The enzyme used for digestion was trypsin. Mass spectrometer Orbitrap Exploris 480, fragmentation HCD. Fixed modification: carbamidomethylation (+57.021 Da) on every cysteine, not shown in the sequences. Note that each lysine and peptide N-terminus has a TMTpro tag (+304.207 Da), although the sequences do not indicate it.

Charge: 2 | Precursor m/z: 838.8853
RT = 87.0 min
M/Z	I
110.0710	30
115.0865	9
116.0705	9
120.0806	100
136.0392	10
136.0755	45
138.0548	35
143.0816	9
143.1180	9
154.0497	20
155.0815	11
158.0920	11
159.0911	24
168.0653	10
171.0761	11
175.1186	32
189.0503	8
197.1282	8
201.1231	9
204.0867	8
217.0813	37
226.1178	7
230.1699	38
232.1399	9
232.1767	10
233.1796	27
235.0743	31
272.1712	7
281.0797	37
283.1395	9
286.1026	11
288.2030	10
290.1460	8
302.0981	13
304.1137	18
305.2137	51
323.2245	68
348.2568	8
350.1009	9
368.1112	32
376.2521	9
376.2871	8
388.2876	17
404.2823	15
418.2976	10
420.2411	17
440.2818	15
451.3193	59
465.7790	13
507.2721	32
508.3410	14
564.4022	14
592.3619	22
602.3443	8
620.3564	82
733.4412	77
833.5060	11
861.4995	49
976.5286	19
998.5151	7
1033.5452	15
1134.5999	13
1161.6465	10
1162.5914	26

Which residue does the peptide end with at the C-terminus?
Aspartate, written D.

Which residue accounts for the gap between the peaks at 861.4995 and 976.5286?
Measured gap 115.0291 versus residue mass 115.0269: a match to aspartate (D).

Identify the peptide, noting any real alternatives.
DSLLQDGEFSM(+15.99)D, probability 99%

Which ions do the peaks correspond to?
ion	m/z
imm. F	120.0806
y2-CH4SO	217.0813
y2	281.0797
DGE internal	302.0981
y3-CH4SO	304.1137
tag ion	305.2137
y3-H2O	350.1009
y3	368.1112
b1	420.2411
b2	507.2721
a3	592.3619
b3-H2O	602.3443
b3	620.3564
b4	733.4412
a5	833.5060
b5	861.4995
b6	976.5286
b7	1033.5452
a8	1134.5999
b8	1162.5914

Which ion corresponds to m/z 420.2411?
The peak at m/z 420.2411 is assigned to b1, which represents the first residue (D), charge 1+.

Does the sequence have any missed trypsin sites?
None present.

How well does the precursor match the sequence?
The deviation from the calculated m/z of 838.8859 is -0.7 ppm.

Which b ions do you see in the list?
b1, b2, b3, b4, b5, b6, b7 and b8.